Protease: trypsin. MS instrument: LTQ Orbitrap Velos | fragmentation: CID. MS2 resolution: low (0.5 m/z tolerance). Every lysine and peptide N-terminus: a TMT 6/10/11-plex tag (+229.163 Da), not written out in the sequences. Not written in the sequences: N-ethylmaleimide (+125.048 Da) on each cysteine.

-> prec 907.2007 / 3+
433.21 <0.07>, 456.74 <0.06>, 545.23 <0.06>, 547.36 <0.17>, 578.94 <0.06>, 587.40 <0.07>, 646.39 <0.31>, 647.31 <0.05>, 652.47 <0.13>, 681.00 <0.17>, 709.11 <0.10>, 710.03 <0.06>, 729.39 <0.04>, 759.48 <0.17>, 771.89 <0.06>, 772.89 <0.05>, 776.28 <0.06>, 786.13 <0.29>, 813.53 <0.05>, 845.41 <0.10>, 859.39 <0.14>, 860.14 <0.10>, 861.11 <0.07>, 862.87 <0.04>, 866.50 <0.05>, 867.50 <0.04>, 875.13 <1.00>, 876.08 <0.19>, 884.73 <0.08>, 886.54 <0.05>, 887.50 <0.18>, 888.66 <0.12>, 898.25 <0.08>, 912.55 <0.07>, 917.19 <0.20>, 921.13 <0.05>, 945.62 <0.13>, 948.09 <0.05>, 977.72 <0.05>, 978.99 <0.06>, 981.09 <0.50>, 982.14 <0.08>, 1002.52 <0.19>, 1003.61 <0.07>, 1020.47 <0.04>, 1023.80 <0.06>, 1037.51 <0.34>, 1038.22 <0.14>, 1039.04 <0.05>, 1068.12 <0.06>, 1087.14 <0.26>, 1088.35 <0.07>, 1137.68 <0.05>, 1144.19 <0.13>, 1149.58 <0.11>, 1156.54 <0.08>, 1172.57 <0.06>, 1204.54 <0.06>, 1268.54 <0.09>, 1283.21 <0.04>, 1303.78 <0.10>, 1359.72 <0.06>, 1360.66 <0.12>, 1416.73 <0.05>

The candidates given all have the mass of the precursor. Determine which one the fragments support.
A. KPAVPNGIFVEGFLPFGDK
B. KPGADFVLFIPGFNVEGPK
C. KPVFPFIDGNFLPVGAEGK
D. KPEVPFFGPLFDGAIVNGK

Option D, KPEVPFFGPLFDGAIVNGK.

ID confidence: 99%
Annotation: 433.21 (y2), 547.36 (y3), 646.39 (y4), 759.48 (y5), 887.50 (y7), 1002.52 (y8), 1149.58 (y9), 1359.72 (y11), 1416.73 (y12), 709.11 (y12++), 587.40 (b1), 813.53 (b3), 912.55 (b4), 456.74 (b4++), 1156.54 (b6), 578.94 (b6++), 1303.78 (b7), 652.47 (b7++), 1360.66 (b8), 729.39 (b9++), 786.13 (b10++), 859.39 (b11++), 917.19 (b12++), 945.62 (b13++), 981.09 (b14++), 1037.51 (b15++), 1087.14 (b16++), 1144.19 (b17++), 1172.57 (b18++), 647.31 (y4 M+1), 888.66 (y7 M+1), 1003.61 (y8 M+1)